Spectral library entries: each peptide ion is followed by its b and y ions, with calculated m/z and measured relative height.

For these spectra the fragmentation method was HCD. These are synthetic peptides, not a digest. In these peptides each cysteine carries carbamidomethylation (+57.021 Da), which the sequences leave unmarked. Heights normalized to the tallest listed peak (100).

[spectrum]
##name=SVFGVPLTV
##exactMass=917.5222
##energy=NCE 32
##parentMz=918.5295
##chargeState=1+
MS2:
• [187.108,10%] <b2>
• [219.134,33%] <y2>
• [332.218,6%] <y3>
• [334.176,7%] <b3>
• [391.198,47%] <b4>
• [429.271,100%] <y4>
• [490.266,7%] <b5>
• [528.339,2%] <y5>
• [587.319,1%] <b6>
• [700.403,1%] <b7>
• [732.429,1%] <y7>
• [801.451,1%] <b8>

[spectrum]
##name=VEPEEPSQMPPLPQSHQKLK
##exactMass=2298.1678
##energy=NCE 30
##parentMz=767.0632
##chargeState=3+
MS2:
• [147.113,10%] <y1>
• [229.118,33%] <b2>
• [260.197,3%] <y2>
• [388.292,3%] <y3>
• [483.280,33%] <y8++>
• [516.350,4%] <y4>
• [636.875,100%] <y11++>
• [702.395,10%] <y12++>
• [740.441,10%] <y6>
• [809.940,5%] <y14++>
• [858.467,97%] <y15++>
• [922.988,15%] <y16++>
• [965.553,68%] <y8>
• [987.509,5%] <y17++>
• [1036.036,50%] <y18++>
• [1175.690,19%] <y10>
• [1272.742,69%] <y11>

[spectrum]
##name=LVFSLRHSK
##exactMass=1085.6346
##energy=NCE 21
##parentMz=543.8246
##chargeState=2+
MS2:
• [147.113,11%] <y1>
• [213.160,51%] <b2>
• [234.145,14%] <y2>
• [371.204,10%] <y3>
• [437.748,72%] <y7++>
• [487.283,16%] <y8++>
• [727.421,17%] <y6>
• [874.489,100%] <y7>

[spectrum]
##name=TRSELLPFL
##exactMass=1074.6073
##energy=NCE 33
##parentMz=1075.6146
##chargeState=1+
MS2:
• [258.156,25%] <b2>
• [279.170,18%] <y2>
• [345.188,10%] <b3>
• [376.223,80%] <y3>
• [474.231,71%] <b4>
• [489.307,21%] <y4>
• [587.315,53%] <b5>
• [700.399,100%] <b6>
• [797.452,6%] <b7>
• [944.520,22%] <b8>
• [974.567,11%] <y8>

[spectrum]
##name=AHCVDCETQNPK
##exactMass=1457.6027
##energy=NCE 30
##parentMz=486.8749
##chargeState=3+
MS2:
• [147.113,8%] <y1>
• [209.103,41%] <b2>
• [244.166,38%] <y2>
• [294.161,11%] <y5++>
• [358.208,18%] <y3>
• [369.134,26%] <b3>
• [468.202,30%] <b4>
• [486.267,31%] <y4>
• [583.229,46%] <b5>
• [587.315,100%] <y5>
• [716.357,33%] <y6>
• [743.260,20%] <b6>

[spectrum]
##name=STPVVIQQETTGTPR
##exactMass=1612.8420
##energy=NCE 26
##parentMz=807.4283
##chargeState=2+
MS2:
• [175.119,1%] <y1>
• [189.087,4%] <b2>
• [272.172,18%] <y2>
• [286.140,3%] <b3>
• [373.219,7%] <y3>
• [385.208,15%] <b4>
• [430.241,8%] <y4>
• [484.277,16%] <b5>
• [509.252,1%] <y9++>
• [531.289,6%] <y5>
• [565.794,1%] <y10++>
• [597.361,4%] <b6>
• [615.328,2%] <y11++>
• [632.336,8%] <y6>
• [664.862,1%] <y12++>
• [713.388,100%] <y13++>
• [725.419,2%] <b7>
• [761.379,11%] <y7>
• [763.912,2%] <y14++>
• [853.478,1%] <b8>
• [889.437,18%] <y8>
• [982.520,1%] <b9>
• [1017.496,31%] <y9>
• [1083.568,1%] <b10>
• [1130.580,36%] <y10>
• [1184.616,1%] <b11>
• [1229.648,20%] <y11>
• [1241.637,1%] <b12>
• [1328.717,2%] <y12>
• [1342.685,1%] <b13>
• [1425.770,5%] <y13>

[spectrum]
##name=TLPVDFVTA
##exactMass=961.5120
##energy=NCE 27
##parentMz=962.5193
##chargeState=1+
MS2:
• [191.103,4%] <y2>
• [215.139,8%] <b2>
• [290.171,3%] <y3>
• [312.192,10%] <b3>
• [411.260,7%] <b4>
• [437.239,2%] <y4>
• [526.287,8%] <b5>
• [552.266,2%] <y5>
• [673.356,37%] <b6>
• [748.388,100%] <y7>
• [772.424,29%] <b7>
• [861.472,1%] <y8>
• [873.472,6%] <b8>

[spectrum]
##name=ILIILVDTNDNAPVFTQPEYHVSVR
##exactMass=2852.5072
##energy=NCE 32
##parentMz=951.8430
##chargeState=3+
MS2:
• [175.119,12%] <y1>
• [227.175,97%] <b2>
• [340.259,87%] <b3>
• [361.219,14%] <y3>
• [453.344,34%] <b4>
• [597.347,10%] <y5>
• [779.904,28%] <y13++>
• [815.423,12%] <y14++>
• [986.505,100%] <y8>
• [1095.016,8%] <y19++>
• [1114.564,25%] <y9>
• [1144.551,11%] <y20++>
• [1201.093,8%] <y21++>
• [1215.612,12%] <y10>
• [1362.680,27%] <y11>
• [1558.801,69%] <y13>

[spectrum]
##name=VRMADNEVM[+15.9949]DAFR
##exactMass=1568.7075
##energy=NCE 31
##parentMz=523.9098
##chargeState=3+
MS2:
• [175.119,11%] <y1>
• [256.177,5%] <b2>
• [287.144,2%] <b5++>
• [322.187,9%] <y2>
• [328.147,8%] <y5++>
• [344.166,4%] <b6++>
• [377.681,8%] <y6++>
• [387.217,2%] <b3>
• [393.224,30%] <y3>
• [408.687,13%] <b7++>
• [458.254,7%] <b4>
• [508.251,50%] <y4>
• [573.281,27%] <b5>
• [655.287,98%] <y5>
• [687.324,44%] <b6>
• [754.355,18%] <y6>
• [816.367,100%] <b7>
• [883.398,1%] <y7>
• [915.435,11%] <b8>

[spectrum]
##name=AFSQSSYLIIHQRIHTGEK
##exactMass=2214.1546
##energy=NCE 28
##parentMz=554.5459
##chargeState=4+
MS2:
• [147.113,5%] <y1>
• [219.113,27%] <b2>
• [306.145,3%] <b3>
• [434.225,5%] <y4>
• [444.590,2%] <y11+++>
• [484.767,6%] <y8++>
• [536.639,8%] <y13+++>
• [553.297,23%] <y9++>
• [565.649,9%] <y14+++>
• [594.653,31%] <b15+++>
• [594.660,31%] <y15+++>
• [609.839,29%] <y10++>
• [637.346,9%] <y16+++>
• [666.357,53%] <y17+++>
• [666.381,53%] <y11++>
• [715.380,5%] <y18+++>
• [722.923,30%] <y12++>
• [804.454,16%] <y13++>
• [847.970,24%] <y14++>
• [891.476,100%] <b15++>
• [891.487,100%] <y15++>

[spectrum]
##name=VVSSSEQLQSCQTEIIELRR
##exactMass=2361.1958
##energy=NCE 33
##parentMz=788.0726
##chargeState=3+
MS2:
• [175.119,15%] <y1>
• [199.144,24%] <b2>
• [286.176,3%] <b3>
• [444.304,7%] <y3>
• [579.336,3%] <y9++>
• [702.867,15%] <y11++>
• [766.896,18%] <y12++>
• [799.515,4%] <y6>
• [823.438,22%] <y13++>
• [887.467,20%] <y14++>
• [951.989,13%] <y15++>
• [995.505,21%] <y16++>
• [1039.021,22%] <y17++>
• [1082.537,100%] <y18++>
• [1132.071,10%] <y19++>